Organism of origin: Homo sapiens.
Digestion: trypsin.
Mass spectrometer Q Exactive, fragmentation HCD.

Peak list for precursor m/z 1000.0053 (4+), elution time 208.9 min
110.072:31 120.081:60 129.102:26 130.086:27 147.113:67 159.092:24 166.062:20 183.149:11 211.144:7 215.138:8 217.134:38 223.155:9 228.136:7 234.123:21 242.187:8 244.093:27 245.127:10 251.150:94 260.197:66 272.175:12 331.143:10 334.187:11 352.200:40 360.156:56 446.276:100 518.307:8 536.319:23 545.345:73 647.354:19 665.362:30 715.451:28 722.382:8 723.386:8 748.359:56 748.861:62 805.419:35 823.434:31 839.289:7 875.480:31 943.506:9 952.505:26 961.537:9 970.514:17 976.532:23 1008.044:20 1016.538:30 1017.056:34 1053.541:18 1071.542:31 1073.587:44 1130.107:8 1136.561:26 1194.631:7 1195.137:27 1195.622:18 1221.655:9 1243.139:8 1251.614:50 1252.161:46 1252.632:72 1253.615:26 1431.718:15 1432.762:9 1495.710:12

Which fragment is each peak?
147.113,y1
260.197,y2
446.276,y3
545.345,y4
715.451,y6
875.480,y7
976.532,y8
1136.561,y9
1495.710,y12
748.359,y12++
251.150,b2
352.200,b3
536.319,b5
665.362,b6
722.382,b7
823.434,b8
1071.542,b10
1016.538,b19++
1130.107,b21++
1194.631,b22++
129.102,y1-H2O
130.086,y1-NH3
242.187,y2-H2O
334.187,b3-H2O
518.307,b5-H2O
647.354,b6-H2O
805.419,b8-H2O
1053.541,b10-H2O
943.506,b18-H2O++
1008.044,b19-NH3++
1243.139,b23-NH3++
223.155,a2
183.149,int. PL-CO
211.144,int. PL
215.138,int. TL
217.134,int. PF-CO
228.136,int. IN
244.093,int. NE
245.127,int. PF
331.143,int. C[+57.0215]GI
360.156,int. PFD
110.072,imm. H
120.081,imm. F
159.092,imm. W
748.861,y12++ M+1

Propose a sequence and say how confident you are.
LHTLAEGTFTPLTALSHLQINENPFDC[+57.0215]TC[+57.0215]GIVWLK (prob. 0.99)

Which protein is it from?
Immunoglobulin superfamily containing leucine-rich repeat protein (ISLR, O14498), residues 158 to 192.

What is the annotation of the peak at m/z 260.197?
Ion: y2. m/z: 260.197. Corresponds to the last 2 residues (LK), charge 1+.

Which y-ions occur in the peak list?
y1, y2, y3, y4, y6, y7, y8, y9 and y12.

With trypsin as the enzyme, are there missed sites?
Missed sites: 0.